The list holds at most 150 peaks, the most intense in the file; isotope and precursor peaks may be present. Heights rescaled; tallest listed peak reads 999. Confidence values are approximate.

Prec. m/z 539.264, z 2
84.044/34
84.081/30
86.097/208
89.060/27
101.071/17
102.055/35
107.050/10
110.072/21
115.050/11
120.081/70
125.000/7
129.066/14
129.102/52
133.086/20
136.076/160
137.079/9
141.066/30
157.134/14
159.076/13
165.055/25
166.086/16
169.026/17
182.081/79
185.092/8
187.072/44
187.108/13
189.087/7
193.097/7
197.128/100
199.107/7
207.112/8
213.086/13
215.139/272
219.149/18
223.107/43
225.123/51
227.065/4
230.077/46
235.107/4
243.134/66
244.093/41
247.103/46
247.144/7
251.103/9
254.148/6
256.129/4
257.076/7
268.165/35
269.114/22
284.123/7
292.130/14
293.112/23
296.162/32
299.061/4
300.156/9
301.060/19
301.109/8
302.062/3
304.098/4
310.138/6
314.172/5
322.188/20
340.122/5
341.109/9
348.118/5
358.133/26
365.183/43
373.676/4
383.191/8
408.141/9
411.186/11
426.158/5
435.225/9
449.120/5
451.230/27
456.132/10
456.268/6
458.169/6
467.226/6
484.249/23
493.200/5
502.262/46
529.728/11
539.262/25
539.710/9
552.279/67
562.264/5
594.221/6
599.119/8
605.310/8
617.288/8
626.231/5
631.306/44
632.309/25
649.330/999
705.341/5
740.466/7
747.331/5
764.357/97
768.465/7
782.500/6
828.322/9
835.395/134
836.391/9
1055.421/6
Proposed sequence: ELADPTERF
Posterior probability: 0.99
Mods: none
Chemical formula: C47H72N12O17
Monoisotopic mass: 1076.5138 Da
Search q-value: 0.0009
From protein: E3 ubiquitin-protein ligase RNF187 (RNF187, Q5TA31)
Location: 203-211
Organism: Homo sapiens
Matched peaks: 649.330 [y5], 215.139 [a2], 86.097 [imm(L/I)], 835.395 [y7], 764.357 [y6], 120.081 [imm(F)], 552.279 [y4], 243.134 [b2], 225.123 [b2-H2O], 187.072 [int AD], 102.055 [a1], 84.044 [imm(E-H2O)], 296.162 [b3-H2O], 451.230 [y3], 539.262 [parent^2+], 484.249 [int PTER], 322.188 [y2], 166.086 [y1], 213.086 [int DP], 159.076 [int AD-CO], 411.186 [b4-H2O], 836.391 [y7 M+1], 300.156 [int LAD], 185.092 [int DP-CO], 199.107 [int PT], 284.123 [int ADP], 747.331 [y6-NH3], 314.172 [b3], 373.676 [y6-H2O^2+]

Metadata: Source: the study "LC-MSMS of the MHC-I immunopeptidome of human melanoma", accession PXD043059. The biological material was derived from Homo sapiens. The sample: extract: MHC class I immunoprecipitated peptides. Measurement was carried out with no protease digestion. These spectra were measured on orbitrap.